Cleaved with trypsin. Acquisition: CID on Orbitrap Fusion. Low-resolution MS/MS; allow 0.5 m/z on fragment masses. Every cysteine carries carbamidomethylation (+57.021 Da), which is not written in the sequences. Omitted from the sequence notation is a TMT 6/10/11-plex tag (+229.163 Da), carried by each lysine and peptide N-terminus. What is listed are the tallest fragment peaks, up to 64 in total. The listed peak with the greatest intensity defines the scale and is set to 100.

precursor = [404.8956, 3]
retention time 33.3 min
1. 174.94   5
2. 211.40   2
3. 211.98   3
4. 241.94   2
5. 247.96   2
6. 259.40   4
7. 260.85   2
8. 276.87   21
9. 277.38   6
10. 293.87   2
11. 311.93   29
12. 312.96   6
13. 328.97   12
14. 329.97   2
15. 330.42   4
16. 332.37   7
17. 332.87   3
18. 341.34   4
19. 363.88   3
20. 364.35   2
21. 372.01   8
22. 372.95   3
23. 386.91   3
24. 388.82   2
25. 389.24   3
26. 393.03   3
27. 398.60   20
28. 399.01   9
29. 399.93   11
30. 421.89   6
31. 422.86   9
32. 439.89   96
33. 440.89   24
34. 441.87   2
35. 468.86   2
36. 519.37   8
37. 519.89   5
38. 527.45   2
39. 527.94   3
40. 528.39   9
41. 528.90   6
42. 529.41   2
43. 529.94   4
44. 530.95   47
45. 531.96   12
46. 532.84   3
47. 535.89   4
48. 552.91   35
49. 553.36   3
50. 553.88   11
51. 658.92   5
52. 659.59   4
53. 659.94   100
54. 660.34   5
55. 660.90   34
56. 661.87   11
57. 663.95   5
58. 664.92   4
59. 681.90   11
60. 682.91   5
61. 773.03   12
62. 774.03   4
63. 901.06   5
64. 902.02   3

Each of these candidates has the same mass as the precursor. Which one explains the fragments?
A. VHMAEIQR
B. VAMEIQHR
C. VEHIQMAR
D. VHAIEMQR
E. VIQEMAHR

(B)

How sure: 99%
Explained peaks: {"311.93": "y2", "439.89": "y3", "552.91": "y4", "276.87": "y4^2", "681.90": "y5", "341.34": "y5^2", "328.97": "b1", "399.93": "b2", "530.95": "b3", "659.94": "b4", "773.03": "b5", "901.06": "b6", "422.86": "y3-NH3", "372.01": "a2", "440.89": "y3 isotope", "531.96": "b3 isotope", "682.91": "y5 isotope", "774.03": "b5 isotope", "902.02": "b6 isotope"}